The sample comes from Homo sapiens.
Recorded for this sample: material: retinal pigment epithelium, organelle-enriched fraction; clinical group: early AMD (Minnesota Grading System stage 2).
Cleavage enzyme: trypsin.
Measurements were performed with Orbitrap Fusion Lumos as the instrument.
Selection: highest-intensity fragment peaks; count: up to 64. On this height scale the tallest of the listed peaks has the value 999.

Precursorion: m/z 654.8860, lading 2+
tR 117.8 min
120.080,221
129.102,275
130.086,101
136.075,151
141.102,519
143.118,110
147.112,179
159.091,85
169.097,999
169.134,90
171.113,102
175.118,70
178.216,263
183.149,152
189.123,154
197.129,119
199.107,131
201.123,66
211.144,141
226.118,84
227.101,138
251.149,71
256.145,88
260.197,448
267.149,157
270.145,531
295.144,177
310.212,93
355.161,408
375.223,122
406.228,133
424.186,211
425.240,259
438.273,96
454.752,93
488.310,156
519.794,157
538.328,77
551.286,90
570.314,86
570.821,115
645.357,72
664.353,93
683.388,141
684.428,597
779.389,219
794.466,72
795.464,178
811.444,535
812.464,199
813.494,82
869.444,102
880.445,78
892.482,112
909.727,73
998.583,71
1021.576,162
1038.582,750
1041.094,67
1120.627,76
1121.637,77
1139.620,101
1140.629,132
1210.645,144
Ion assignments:
y2	189.123
b2	251.149
b6	683.388
b7	811.444
b7(2+)	406.228
b8(2+)	454.752
b9	1021.576
y2-H2O	171.113
imm(Y)	136.075
Putative IDs:
* LHVGYLQPLVAV 90%
Molecular formula: C63H101N15O15
Bond coverage: 6 of 11
From protein: Sodium/potassium-transporting ATPase subunit beta-3 (ATP1B3, P54709)
Protein positions: 222-233
Protein's organism: Homo sapiens
Cleavage: one end was not made by the enzyme